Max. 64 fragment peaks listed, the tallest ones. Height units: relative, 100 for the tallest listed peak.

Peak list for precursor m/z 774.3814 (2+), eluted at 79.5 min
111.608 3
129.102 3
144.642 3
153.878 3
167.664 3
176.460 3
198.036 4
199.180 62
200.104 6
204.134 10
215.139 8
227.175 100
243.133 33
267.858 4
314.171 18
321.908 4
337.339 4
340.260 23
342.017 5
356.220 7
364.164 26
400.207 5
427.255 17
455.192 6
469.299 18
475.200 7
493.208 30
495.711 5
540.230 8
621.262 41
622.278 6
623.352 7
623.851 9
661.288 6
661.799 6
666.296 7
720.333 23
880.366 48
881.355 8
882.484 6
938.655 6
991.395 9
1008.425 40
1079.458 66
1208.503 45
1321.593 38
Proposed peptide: LLLEAQC(cam)VQEC(cam)GK, probability 99%
Modified residues: carbamidomethylation on C7 and carbamidomethylation on C11; Molecular formula: C64H110N18O22S2; Intensity explained: 87%; Protein: Extracellular matrix organizing protein FRAS1 (FRAS1, Q86XX4); Observed mass: 1546.748 Da; Order taken from the database: G12-K13
Marked peaks: 204.134 [y2]; 364.164 [y3]; 493.208 [y4]; 621.262 [y5]; 720.333 [y6]; 880.366 [y7]; 1008.425 [y8]; 1079.458 [y9]; 540.230 [y9^2+]; 1208.503 [y10]; 1321.593 [y11]; 661.288 [y11^2+]; 227.175 [b2]; 340.260 [b3]; 469.299 [b4]; 129.102 [y1-H2O]; 475.200 [y4-H2O]; 991.395 [y8-NH3]; 495.711 [y8-H2O^2+]; 199.180 [a2]; 200.104 [internal AQ]; 215.139 [internal LE-CO]; 243.133 [internal LE]; 314.171 [internal LEA]; 356.220 [internal LLE]; 427.255 [internal LLEA]

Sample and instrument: Organism(s): Homo sapiens. Recorded for this sample: strain: OVCAR433; material: exosomes from cell culture; health: epithelial ovarian cancer; method: Q Exactive LC-MS/MS. Ion dissociation was performed by HCD.